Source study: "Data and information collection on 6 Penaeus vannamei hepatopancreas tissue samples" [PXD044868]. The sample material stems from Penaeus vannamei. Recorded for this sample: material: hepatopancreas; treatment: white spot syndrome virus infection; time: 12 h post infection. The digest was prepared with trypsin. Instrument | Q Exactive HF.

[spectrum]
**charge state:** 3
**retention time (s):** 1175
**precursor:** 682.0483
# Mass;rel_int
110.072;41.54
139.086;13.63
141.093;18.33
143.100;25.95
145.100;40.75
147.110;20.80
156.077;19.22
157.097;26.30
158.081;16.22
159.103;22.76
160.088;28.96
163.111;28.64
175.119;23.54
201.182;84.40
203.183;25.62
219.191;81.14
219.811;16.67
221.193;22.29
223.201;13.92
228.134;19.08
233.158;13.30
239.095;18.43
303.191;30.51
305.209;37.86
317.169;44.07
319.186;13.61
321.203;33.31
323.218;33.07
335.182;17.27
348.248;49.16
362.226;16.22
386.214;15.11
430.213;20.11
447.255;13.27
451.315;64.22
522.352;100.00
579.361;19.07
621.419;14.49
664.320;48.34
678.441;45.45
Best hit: LNQDK(itraq8)GSTAM(ox)GVAK(itraq8)
Probability: 85%
Modifications: an iTRAQ 8-plex tag on K5, oxidation on M10 and an iTRAQ 8-plex tag on K14
Chemical formula: C72[13C]14H150N24[15N]2O28S
Monoisotopic mass: 2043.1244 Da
Error: -0.6 ppm
Source protein: Phosphate carrier protein, mitochondrial (C7M84_008017, A0A3R7MZV2)
Organism: Penaeus vannamei
Precursor neutral mass: 2043.123 Da
Interpreted peaks: 228.134 b2, 305.209 cleaved tag, 451.315 y1, 522.352 y2, 621.419 y3, 678.441 y4